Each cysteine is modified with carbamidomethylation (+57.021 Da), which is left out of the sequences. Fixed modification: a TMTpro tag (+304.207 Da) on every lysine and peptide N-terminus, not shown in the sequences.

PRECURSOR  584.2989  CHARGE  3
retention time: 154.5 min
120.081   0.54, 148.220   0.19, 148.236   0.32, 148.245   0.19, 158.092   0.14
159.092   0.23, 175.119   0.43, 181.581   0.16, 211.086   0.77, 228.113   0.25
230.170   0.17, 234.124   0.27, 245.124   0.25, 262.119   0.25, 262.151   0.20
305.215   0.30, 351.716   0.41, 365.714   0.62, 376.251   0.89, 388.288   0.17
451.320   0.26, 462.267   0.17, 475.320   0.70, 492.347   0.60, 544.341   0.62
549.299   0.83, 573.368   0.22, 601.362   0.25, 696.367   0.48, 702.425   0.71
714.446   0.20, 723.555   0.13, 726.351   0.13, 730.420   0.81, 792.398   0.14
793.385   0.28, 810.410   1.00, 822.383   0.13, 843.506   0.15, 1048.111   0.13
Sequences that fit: {"AVS[Phospho]WINFSSLSR": "99%"}
PTMs: phosphorylation on S3
Molecular formula: C70[13C]7H121N18[15N]2O24P
Monoisotopic mass: 1749.8776 Da
Bonds covered: 8 of 11
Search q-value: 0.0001
Residues the ladder does not order: S3-I5, S9-L10
Peak assignments: imm(F) (120.081), y1-NH3 (158.092), imm(W) (159.092), y1 (175.119), internal-NF-CO (234.124), y2-NH3 (245.124), internal-NF (262.119), y2 (262.151), tag ion (305.215), b1 (376.251), y4 (462.267), b2 (475.320), b3-H3PO4 (544.341), y5 (549.299), y6 (696.367), b4-H3PO4 (730.420), y7-H2O (792.398), y7-NH3 (793.385), y7 (810.410), b5-H3PO4 (843.506)

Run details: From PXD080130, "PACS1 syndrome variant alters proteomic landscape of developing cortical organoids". Source organism: Homo sapiens. The digest was prepared with trypsin. Tandem mass spectra were obtained on Orbitrap Fusion Lumos by means of HCD fragmentation.